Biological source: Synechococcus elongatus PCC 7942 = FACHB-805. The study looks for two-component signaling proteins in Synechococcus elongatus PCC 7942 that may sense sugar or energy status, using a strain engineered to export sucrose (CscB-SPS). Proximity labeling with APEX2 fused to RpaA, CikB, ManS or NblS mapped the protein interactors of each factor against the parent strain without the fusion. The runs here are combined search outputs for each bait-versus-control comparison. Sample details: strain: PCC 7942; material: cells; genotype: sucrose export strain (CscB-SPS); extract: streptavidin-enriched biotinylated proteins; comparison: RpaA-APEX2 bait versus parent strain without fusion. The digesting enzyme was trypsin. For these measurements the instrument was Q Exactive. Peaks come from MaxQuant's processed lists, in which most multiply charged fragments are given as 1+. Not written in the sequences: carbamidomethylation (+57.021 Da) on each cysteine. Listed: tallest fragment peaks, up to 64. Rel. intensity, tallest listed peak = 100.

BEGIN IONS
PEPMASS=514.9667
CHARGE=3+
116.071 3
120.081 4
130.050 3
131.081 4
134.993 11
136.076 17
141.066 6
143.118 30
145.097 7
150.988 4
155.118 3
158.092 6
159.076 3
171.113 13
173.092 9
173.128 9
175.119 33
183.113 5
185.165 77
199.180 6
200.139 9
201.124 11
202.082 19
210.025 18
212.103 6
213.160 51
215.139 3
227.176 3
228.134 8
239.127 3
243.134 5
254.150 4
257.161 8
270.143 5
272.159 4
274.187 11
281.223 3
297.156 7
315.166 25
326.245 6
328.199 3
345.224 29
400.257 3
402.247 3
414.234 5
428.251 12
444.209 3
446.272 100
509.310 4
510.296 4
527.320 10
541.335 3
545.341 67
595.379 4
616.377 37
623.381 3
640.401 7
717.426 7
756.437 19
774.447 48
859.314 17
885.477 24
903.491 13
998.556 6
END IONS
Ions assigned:
* 175.119 = y_1
* 274.187 = y_2
* 345.224 = y_3
* 446.272 = y_4
* 545.341 = y_5
* 616.377 = y_6
* 717.426 = y_7
* 774.447 = y_8
* 903.491 = y_9
* 213.160 = b_2
* 326.245 = b_3
* 527.320 = b_5
* 640.401 = b_6
* 998.556 = b_10
* 158.092 = y_1-17
* 257.161 = y_2-17
* 328.199 = y_3-17
* 756.437 = y_8-18
* 885.477 = y_9-18
* 509.310 = b_5-18
* 510.296 = b_5-17
* 623.381 = b_6-17
* 185.165 = a_2
* 131.081 = internal GT-28
* 141.066 = internal GT-18
* 143.118 = internal AV-28
* 145.097 = internal TA-28
* 159.076 = internal GT
* 171.113 = internal AV
* 173.092 = internal TA
* 173.128 = internal LS-28
* 183.113 = internal LS-18
* 199.180 = internal LL-28
* 200.139 = internal NL-28
* 201.124 = internal LS
* 202.082 = internal SN
* 215.139 = internal LE-28
* 227.176 = internal LL
* 228.134 = internal NL
* 243.134 = internal LE
* 254.150 = internal TAV-18
* 272.159 = internal TAV
* 297.156 = internal LSN-18
* 315.166 = internal LSN
* 428.251 = internal LLSN
* 444.209 = internal SNLE
Rank 1: VLLSNLEGTAVTAVR
Est. probability: 0.99
Modifications: none | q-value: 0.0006 | From protein: DNA-directed RNA polymerase subunit alpha (rpoA, Q31L30) | Position in protein: 42-56 | Species: Synechococcus elongatus | Precursor neutral mass: 1541.878 Da | Residues the ladder does not order: V1-L2, S4-N5